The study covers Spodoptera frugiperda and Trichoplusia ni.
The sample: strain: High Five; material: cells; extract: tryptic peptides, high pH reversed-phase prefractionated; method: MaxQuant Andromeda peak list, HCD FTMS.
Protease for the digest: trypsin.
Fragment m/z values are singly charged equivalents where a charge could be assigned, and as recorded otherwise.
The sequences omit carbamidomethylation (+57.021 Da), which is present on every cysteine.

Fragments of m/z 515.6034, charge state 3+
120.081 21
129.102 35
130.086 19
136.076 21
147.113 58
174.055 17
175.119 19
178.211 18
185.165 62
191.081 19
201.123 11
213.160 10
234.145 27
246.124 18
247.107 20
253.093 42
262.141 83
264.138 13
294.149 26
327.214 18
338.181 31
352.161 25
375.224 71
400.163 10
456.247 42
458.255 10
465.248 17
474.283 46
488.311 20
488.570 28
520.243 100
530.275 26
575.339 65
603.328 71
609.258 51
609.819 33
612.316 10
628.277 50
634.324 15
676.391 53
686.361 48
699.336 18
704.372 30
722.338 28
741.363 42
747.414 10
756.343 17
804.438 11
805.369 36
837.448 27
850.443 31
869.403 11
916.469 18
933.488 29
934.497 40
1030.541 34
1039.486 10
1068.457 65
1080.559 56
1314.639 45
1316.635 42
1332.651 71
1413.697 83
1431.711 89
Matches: {"IVDHFEQTSIIDK": "secure"}
Modified residues: none | Calculated mass: 1543.7882 Da | Precursor mass error: +0.1 ppm | Explained intensity: 53% | Backbone bonds with an ion: 11 of 12 | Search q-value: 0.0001 | Protein match: G2/mitotic-specific cyclin-B1 (LOC113496715, A0A7E5VU40) | Location: 186-198 | Precursor neutral mass: 1543.788 Da | Residues the ladder does not order: D3-H4
Peak assignments: 120.081 immonium F | 129.102 y1-H2O | 130.086 y1-NH3 | 147.113 y1 | 185.165 a2 | 201.123 int SI | 213.160 b2 | 253.093 int DH | 262.141 y2 | 352.161 int VDH | 375.224 y3 | 400.163 int DHF | 465.248 b4 | 488.311 y4 | 520.243 b9-H2O^2+ | 575.339 y5 | 612.316 b5 | 676.391 y6 | 741.363 b6 | 804.438 y7 | 869.403 b7 | 916.469 y8-NH3 | 933.488 y8 | 1039.486 b9-H2O | 1080.559 y9 | 1314.639 y11-H2O | 1332.651 y11 | 1413.697 y12-H2O | 1431.711 y12